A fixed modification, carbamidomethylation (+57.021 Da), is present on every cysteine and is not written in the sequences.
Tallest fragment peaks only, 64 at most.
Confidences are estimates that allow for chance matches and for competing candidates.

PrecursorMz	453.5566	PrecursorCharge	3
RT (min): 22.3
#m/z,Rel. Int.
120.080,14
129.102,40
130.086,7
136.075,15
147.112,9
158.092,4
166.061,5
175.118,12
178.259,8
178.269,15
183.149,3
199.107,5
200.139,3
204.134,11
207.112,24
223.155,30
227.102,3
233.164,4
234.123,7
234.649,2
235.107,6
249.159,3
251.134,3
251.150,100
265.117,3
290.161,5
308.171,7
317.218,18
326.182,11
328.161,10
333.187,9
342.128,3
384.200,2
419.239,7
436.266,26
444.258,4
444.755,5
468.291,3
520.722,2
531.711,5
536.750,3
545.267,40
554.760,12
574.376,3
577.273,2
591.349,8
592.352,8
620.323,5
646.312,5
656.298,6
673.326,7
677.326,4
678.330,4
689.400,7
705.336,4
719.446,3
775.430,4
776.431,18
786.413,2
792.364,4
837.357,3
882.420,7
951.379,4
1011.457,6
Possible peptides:
#1 LHPEDFSEKEK	99%
Modifications: none
Formula: C60H91N15O21
Monoisotopic mass: 1357.6514 Da
Stretches of unproven order: L1-H2, S7-E10
Fragment matches:
y1+	147.112
y5+	620.323
y6++	384.200
y7+	882.420
y8+	1011.457
y9++	554.760
b2+	251.150
y1-H2O+	129.102
y1-NH3+	130.086
a2+	223.155
internal PED	342.128
imm(F)	120.080

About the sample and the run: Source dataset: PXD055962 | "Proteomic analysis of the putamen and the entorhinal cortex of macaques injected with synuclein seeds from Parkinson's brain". Experimental condition: organism: Papio (baboon). Digest: trypsin. Fragmentation: HCD; instrument: Orbitrap Fusion Lumos.